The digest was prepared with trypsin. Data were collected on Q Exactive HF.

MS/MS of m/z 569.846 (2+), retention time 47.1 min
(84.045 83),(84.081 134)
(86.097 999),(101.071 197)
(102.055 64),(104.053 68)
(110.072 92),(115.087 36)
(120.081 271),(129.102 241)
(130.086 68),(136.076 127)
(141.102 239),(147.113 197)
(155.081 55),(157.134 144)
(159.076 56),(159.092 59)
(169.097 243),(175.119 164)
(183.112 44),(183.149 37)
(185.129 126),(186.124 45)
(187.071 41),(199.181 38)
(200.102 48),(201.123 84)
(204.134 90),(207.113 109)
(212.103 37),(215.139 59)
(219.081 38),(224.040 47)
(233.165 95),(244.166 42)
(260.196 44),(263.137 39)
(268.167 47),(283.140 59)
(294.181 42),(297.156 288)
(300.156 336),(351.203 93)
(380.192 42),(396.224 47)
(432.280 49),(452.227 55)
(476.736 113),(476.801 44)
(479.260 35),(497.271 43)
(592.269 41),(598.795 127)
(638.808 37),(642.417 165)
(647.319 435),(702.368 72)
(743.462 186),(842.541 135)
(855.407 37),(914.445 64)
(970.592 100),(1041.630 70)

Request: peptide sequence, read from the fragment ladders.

The precursor ion at m/z 569.846 carries charge 2+, so its neutral mass is 1137.677 Da.

y ladder, starting at 19.018 for water plus a proton, read from the C-terminus:
y1 147.113: +128.095 = K
y2 260.196: +113.083 = L/I
y4 432.280: +172.084 = a gap consistent with A + T
y6 642.417: +210.137 = a gap consistent with L/I + P
y7 743.462: +101.045 = T
y8 842.541: +99.079 = V
y9 970.592: +128.051 = Q
y10 1041.630: +71.038 = A
From the last y ion to the whole peptide (MH+): 97.05 = P

From the N-terminus, the b series, with one proton (1.007) as its origin:
b2 169.097: +168.090 = a gap consistent with A + P
b3 297.156: +128.059 = Q
b4 396.224: +99.068 = V
b5 497.271: +101.047 = T

From these steps alone: PAQVT[210.137 Da][172.084 Da]LK. L is written for L/I.

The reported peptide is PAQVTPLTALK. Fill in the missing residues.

Gap 210.137 -> PL (210.137)
Gap 172.084 -> TA (172.085)
The peptide's calculated mass is 1137.676 Da.

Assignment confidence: near certain
Identified fragments: 84.05 is immonium Q-17; 84.08 is immonium K-17; 86.10 is immonium L/I; 101.07 is immonium Q; 129.10 is y(1)-18; 130.09 is y(1)-17; 141.10 is a(2); 147.11 is y(1); 157.13 is AL-28 internal; 169.10 is b(2); 183.11 is VT-18 internal; 185.13 is AL internal; 200.10 is AQ internal; 201.12 is VT internal; 215.14 is LT internal; 260.20 is y(2); 297.16 is b(3); 396.22 is b(4); 432.28 is y(4); 479.26 is b(5)-18; 497.27 is b(5); 642.42 is y(6); 743.46 is y(7); 842.54 is y(8); 970.59 is y(9); 1041.63 is y(10)